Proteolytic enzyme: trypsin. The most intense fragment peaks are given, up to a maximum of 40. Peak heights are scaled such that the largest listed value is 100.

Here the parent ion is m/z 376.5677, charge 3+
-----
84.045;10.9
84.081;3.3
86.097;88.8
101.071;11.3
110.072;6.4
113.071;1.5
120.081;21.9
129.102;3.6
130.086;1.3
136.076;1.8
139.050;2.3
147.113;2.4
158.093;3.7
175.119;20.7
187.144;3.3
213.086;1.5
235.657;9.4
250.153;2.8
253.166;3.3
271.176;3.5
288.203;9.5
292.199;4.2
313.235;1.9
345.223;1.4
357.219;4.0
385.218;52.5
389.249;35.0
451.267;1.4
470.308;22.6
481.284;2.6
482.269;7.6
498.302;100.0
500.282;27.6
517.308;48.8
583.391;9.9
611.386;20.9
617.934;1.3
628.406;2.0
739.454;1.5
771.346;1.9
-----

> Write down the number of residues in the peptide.
The peptide is 9 residues long.

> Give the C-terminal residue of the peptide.
R = arginine.

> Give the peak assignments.
175.12: y1 +R; 288.20: y2 +I; 389.25: y3 +T; 517.31: y4 +Q; 385.22: b3 +IRD; 498.30: b4 +I; 611.39: b5 +I; 158.09: y1-NH3; 271.18: y2-NH3; 500.28: y4-NH3; 250.15: y4-H2O++; 253.17: b2-NH3; 470.31: a4; 583.39: a5; 84.05: Imm-Q-NH3; 86.10: Imm-L/I; 101.07: Imm-Q

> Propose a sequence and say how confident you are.
1. IRDIIQTIR - 0.99

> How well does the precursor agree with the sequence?
m/z calculated: 376.5680. Resulting error: -0.9 ppm.

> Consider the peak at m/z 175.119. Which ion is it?
The ion y1 gives the peak at m/z 175.119; it corresponds to the last residue (R), charge 1+.